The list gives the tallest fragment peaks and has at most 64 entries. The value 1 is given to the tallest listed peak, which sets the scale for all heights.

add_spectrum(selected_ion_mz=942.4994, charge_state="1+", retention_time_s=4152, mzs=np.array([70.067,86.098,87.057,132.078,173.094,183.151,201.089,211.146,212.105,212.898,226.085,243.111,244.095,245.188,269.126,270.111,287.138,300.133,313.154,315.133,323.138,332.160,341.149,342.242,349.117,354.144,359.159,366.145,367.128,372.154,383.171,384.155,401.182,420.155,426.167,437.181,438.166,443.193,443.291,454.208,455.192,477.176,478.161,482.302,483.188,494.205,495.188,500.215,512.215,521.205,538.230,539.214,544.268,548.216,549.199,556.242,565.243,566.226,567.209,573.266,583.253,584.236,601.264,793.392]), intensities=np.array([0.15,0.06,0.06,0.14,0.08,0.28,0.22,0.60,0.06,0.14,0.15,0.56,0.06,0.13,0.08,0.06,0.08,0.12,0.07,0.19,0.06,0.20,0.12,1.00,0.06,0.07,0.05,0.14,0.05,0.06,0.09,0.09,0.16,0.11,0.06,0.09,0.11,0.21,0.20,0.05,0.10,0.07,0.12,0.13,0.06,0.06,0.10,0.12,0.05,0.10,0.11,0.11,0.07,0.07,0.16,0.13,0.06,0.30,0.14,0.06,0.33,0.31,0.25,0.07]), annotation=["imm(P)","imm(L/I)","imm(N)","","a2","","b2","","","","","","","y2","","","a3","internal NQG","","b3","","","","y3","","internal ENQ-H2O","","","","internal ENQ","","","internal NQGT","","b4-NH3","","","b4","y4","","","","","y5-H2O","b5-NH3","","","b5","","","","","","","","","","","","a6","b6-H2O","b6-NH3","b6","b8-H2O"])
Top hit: AENQGTPLL [secure]
Modified residues: none | Chemical formula: C40H67N11O15 | Theoretical neutral mass: 941.4818 Da | Bond coverage: 6 of 8 | Organism: Homo sapiens

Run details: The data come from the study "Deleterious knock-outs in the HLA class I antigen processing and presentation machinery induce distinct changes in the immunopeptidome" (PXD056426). Sample origin: Homo sapiens. Digestion enzyme: none used. The peptide ions were fragmented by HCD; the mass spectrometer was Q Exactive HF.